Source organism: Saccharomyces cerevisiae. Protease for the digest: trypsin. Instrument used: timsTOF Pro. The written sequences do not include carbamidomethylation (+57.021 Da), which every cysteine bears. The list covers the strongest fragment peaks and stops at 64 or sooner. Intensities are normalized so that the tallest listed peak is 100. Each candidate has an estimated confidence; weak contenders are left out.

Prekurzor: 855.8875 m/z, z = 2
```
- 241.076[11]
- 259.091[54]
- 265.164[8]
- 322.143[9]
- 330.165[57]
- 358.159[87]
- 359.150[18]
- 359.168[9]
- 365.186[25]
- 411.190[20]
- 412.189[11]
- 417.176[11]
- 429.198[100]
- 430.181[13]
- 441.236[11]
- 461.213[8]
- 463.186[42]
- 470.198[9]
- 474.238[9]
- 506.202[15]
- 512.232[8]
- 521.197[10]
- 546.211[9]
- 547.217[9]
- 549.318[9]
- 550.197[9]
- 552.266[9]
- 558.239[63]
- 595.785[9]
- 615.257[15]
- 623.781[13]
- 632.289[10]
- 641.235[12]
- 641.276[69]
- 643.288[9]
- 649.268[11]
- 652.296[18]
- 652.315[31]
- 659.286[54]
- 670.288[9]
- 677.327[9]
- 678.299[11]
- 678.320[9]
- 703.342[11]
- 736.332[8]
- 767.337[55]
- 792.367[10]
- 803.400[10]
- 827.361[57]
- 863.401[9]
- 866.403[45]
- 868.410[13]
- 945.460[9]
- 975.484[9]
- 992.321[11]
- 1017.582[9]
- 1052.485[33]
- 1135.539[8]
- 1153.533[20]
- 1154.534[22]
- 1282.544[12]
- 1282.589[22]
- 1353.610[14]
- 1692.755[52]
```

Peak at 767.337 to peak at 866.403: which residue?
The distance between the peaks is 99.066, which fits the residue mass of valine (V), 99.068.

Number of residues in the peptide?
Length: 14 residues.

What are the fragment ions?
365.186 y3+ +M(ox)AK
652.315 y5+ +TW
767.337 y6+ +D
866.403 y7+ +V
1052.485 y8+ +W
1153.533 y9+ +T
1353.610 y11+ +AE
259.091 b2+ +(ac)-SE
358.159 b3+ +V
429.198 b4+ +A
558.239 b5+ +E
659.286 b6+ +T
703.342 y6-CH4SO+
411.190 b4-H2O+
641.276 b6-H2O+
827.361 b7-H2O+
330.165 a3+
417.176 int. ETW
506.202 int. TWM(ox)A
550.197 int. DTWM(ox)
1154.534 y9+ iso1

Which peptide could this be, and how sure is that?
(ac)-SEVAETWVDTWM(ox)AK
Posterior probability: 99%